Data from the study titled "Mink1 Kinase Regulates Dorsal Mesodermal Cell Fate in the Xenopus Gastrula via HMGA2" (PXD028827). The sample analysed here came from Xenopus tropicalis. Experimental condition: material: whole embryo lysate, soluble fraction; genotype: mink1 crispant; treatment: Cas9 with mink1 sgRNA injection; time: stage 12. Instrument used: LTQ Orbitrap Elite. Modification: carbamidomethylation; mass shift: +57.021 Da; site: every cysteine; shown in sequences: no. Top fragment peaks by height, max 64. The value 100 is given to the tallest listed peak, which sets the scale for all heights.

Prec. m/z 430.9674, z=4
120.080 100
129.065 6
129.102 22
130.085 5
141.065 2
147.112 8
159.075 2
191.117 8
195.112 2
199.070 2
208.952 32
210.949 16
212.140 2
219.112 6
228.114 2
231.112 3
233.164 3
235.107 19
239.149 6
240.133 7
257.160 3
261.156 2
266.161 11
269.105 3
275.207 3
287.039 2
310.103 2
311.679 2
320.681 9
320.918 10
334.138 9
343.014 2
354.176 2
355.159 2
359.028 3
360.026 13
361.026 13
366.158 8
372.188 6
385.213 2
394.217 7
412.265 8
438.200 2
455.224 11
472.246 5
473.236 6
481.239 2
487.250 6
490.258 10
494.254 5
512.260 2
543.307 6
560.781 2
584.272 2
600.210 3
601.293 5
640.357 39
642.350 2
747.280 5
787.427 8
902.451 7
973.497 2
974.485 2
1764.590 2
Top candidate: KQN[Deamidated]TQFADFPMHKK
Probability correct: 0.95
Modifications: deamidation on N3; Formula: C77H117N21O22S; Error: +0.1 ppm; Matched intensity: 66%; Bond coverage: 12 of 13; Observed mass: 1719.840 Da; Order not shown by the fragments: K1-Q2
Annotated peaks:
120.080 100 b2-H2O 2+
129.065 6 ?
129.102 22 y1-H2O
130.085 5 y1-NH3
141.065 2 ?
147.112 8 y1
159.075 2 ?
191.117 8 internal FA-CO
195.112 2 ?
199.070 2 ?
208.952 32 ?
210.949 16 ?
212.140 2 ?
219.112 6 internal FA
228.114 2 b4-H2O 2+
231.112 3 ?
233.164 3 ?
235.107 19 ?
239.149 6 b2-H2O
240.133 7 b2-NH3
257.160 3 b2
261.156 2 ?
266.161 11 internal HK
269.105 3 internal MH
275.207 3 y2
287.039 2 ?
310.103 2 ?
311.679 2 ?
320.681 9 y5 2+
320.918 10 ?
334.138 9 internal FAD
343.014 2 ?
354.176 2 b3-H2O
355.159 2 b3-NH3
359.028 3 ?
360.026 13 ?
361.026 13 ?
366.158 8 internal PMH
372.188 6 b3
385.213 2 ?
394.217 7 y6 2+
412.265 8 y3
438.200 2 ?
455.224 11 b4-H2O
472.246 5 ?
473.236 6 b4
481.239 2 ?
487.250 6 y8 2+
490.258 10 ?
494.254 5 internal PMHK
512.260 2 ?
543.307 6 y4
560.781 2 y9 2+
584.272 2 b5-NH3
600.210 3 ?
601.293 5 b5
640.357 39 y5
642.350 2 ?
747.280 5 ?
787.427 8 y6
902.451 7 y7
973.497 2 y8
974.485 2 y8 isotope
1764.590 2 ?